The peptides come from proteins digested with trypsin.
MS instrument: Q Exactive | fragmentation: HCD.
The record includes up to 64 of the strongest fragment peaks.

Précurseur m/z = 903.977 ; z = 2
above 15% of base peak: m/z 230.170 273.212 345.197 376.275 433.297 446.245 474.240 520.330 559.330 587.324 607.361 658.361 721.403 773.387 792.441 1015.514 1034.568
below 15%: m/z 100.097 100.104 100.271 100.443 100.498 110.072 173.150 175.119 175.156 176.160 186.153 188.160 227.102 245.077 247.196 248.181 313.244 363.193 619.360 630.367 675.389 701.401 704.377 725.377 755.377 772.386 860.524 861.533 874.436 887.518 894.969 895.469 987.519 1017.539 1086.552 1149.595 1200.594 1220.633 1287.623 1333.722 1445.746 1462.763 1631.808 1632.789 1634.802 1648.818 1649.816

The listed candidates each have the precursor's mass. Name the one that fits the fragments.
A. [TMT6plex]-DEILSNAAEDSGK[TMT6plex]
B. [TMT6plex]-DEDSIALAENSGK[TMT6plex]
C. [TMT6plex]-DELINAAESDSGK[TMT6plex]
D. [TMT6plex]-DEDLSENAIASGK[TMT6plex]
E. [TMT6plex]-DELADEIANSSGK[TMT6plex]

Option E.

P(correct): 99%
What each peak is:
cleaved tag	230.170
b2	474.240
b5	773.387
b1	345.197
b3	587.324
y2	433.297
y6	792.441
a2	446.245
y4	607.361
y3	520.330
b4	658.361
y8	1034.568
y5	721.403
y1	376.275
b7	1015.514
a3	559.330
precursor-NH3++	895.469
b8	1086.552
y9	1149.595
y10	1220.633
precursor-H2O++	894.969
b9	1200.594
y8-NH3	1017.539
a4	630.367
a7	987.519
y5-NH3	704.377
y11	1333.722
y12	1462.763
y7-H2O	887.518
int DE	245.077
b5-H2O	755.377
b10	1287.623